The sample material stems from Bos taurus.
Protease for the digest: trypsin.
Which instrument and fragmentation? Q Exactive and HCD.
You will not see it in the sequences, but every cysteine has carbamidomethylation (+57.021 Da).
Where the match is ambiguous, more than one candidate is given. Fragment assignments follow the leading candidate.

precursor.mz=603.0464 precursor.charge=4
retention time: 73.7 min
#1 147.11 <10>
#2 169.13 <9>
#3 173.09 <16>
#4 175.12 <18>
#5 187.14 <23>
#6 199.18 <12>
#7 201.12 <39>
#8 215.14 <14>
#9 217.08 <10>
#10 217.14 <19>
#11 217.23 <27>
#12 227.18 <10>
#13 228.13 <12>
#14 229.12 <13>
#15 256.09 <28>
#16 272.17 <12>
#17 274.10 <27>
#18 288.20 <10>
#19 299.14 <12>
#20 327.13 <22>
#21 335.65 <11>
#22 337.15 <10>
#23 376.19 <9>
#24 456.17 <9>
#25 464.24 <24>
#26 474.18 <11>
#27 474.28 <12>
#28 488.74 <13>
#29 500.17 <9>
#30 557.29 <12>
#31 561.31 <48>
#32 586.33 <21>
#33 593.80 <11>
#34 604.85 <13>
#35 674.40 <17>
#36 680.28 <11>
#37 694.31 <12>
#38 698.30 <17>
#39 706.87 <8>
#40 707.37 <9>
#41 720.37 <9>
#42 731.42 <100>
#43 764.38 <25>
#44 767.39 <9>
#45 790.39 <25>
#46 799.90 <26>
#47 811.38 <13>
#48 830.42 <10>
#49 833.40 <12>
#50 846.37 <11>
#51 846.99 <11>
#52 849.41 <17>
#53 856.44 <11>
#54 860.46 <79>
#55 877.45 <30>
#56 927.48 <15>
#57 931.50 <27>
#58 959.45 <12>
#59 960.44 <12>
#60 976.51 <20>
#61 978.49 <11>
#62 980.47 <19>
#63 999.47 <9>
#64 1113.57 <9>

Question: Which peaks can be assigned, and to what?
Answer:
| m/z | ion |
|---|---|
| 175.12 | y1 |
| 272.17 | y2 |
| 557.29 | y9^2+ |
| 586.33 | y5 |
| 680.28 | b6-H2O |
| 698.30 | b6 |
| 706.87 | y12^2+ |
| 707.37 | y12^2+ 13C |
| 764.38 | y13^2+ |
| 799.90 | y14^2+ |
| 811.38 | b7 |
| 856.44 | y15^2+ |
| 877.45 | y7 |
| 976.51 | y8 |
| 1113.57 | y9 |

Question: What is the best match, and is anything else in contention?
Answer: ACEHTVLADEVAHVYQSNLPR
Certainty: 0.99
Probable co-eluting peptide: GDTAEGLSWLR, 2+, precursor 602.80. Ions: b3 274.10, y2 288.20, b5 474.18, y3 474.28, y4 561.31, y5 674.40, y6 731.42, y7 860.46, y8 931.50